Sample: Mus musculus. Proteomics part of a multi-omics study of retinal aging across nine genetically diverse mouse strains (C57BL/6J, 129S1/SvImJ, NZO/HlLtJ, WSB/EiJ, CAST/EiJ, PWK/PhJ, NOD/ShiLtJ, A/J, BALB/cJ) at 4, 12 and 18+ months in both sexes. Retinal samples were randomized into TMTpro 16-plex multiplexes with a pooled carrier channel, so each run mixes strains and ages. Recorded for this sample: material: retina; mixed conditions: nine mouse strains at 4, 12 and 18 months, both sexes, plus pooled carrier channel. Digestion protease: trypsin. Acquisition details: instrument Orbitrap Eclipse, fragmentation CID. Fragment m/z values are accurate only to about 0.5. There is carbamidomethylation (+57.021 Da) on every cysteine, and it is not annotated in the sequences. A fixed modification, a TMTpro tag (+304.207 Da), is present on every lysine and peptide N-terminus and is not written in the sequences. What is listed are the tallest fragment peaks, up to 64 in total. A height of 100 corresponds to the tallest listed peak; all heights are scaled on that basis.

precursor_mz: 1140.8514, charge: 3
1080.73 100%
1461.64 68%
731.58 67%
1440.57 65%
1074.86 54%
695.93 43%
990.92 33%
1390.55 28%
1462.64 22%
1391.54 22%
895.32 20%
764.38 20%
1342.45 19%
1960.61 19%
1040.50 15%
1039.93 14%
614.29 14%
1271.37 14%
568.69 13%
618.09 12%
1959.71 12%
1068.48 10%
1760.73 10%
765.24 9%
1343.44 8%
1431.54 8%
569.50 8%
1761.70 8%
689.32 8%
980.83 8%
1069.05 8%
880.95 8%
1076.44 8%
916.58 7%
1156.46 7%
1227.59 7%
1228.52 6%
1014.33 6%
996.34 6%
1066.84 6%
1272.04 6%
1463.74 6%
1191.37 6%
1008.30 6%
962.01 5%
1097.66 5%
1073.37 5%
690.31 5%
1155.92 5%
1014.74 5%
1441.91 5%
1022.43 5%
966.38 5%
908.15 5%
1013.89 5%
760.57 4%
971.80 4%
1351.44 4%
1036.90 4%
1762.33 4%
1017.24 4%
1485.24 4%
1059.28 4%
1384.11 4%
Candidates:
1) SSWVMTCAYAPSGNYVACGGLDNICSIY (90%)
Modifications: only the fixed ones
Monoisotopic mass: 3419.5255 Da
Precursor error: +2.0 ppm
Share of listed intensity explained: 55%
Bond coverage: 12 of 27
Specificity: one end was not made by the enzyme
Order taken from the database: S1-V4, P11-Y15, G19-I24, C25-Y28
Ions assigned: 1461.64 is b10 | 731.58 is b10(2+) | 1440.57 is b24(2+) | 695.93 is b9(2+) | 990.92 is b15(2+) | 1390.55 is b9 | 1462.64 is b10 M+1 | 1391.54 is b9 M+1 | 895.32 is b5 | 764.38 is b4 | 1342.45 is y12 | 1039.93 is b16(2+) | 614.29 is b8(2+) | 1271.37 is y11 | 1959.71 is y18 | 765.24 is b4 M+1 | 1343.44 is y12 M+1 | 1431.54 is b24-H2O(2+) or b24-NH3(2+) | 1156.46 is b7 | 1227.59 is b8 | 1228.52 is b8 M+1 | 996.34 is b6 | 1155.92 is b18(2+)